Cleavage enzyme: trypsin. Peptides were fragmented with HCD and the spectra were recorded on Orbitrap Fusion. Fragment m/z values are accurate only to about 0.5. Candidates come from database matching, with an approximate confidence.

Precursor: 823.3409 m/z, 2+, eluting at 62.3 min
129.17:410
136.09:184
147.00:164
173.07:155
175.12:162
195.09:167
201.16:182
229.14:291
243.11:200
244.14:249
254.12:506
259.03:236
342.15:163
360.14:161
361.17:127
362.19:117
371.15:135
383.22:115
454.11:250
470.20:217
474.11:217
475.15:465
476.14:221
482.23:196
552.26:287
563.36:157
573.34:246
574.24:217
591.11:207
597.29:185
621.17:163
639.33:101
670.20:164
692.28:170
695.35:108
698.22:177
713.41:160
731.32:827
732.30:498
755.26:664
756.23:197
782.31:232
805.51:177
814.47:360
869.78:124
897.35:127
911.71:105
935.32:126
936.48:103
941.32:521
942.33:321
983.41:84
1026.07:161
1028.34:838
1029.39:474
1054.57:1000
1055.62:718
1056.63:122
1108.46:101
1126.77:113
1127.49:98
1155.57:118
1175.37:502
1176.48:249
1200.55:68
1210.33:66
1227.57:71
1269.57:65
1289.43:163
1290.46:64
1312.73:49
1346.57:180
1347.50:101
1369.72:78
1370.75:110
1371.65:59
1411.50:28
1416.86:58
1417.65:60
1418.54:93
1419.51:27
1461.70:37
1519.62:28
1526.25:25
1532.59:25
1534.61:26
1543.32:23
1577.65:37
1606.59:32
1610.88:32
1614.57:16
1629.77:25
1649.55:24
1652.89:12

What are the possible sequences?
LDAGNFSWGSECCTR (prob. 99%)

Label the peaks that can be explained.
y_1 175.12, a_2 201.16, b_2 229.14, y_2-NH3 259.03, b_5-NH3 454.11, y_4 482.23, y_6 698.22, y_7 755.26, y_7 M+1 756.23, p-H2O++ 814.47, y_8 941.32, y_8 M+1 942.33, y_9 1028.34, y_9 M+1 1029.39, y_10 1175.37, y_10 M+1 1176.48, y_11 1289.43, y_11 M+1 1290.46, y_12 1346.57, y_12 M+1 1347.50, y_13 1417.65, y_14 1532.59

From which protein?
Small ribosomal subunit protein eS8 (rps8, Q7SYU0), residues 60 to 74; it is shared, with other genes numbering 4.

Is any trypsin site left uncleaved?
Missed cleavages: none.